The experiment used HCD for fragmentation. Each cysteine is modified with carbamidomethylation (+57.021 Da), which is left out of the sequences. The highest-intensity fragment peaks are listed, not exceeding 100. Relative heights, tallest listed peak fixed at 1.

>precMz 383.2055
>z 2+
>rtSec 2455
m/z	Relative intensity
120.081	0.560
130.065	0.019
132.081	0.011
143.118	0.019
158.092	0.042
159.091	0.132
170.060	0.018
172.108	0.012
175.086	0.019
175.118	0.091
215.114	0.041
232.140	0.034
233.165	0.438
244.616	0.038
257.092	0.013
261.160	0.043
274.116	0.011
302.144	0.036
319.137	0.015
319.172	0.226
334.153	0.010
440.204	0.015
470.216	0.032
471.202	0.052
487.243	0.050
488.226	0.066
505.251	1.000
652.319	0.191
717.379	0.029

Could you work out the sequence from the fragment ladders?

A precursor at m/z 383.2055 with charge 2+ means a neutral mass of 764.396 Da.

y ions in order from the C-terminus, measured from water plus a proton (19.018):
y1 175.118: +156.100 = R
y2 232.140: +57.022 = G
y3 319.172: +87.032 = S
y4 505.251: +186.079 = W
y5 652.319: +147.068 = F
What is left from the last y ion to MH+: 113.08 = L/I

The sequence assigned to this spectrum is LFWSGR, and its computed mass is 764.397 Da. The ladders do not distinguish L from I.

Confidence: very strong, 99%
Explained peaks: y4 (505.251), immonium F (120.081), a2 (233.165), y3 (319.172), y5 (652.319), immonium W (159.091), y1 (175.118), y4-NH3 (488.226), y4-H2O (487.243), b2 (261.160), y1-NH3 (158.092), y2-NH3 (215.114), y4-NH3²⁺ (244.616), y3-NH3 (302.144), y2 (232.140), internal-WS (274.116), internal-FW (334.153)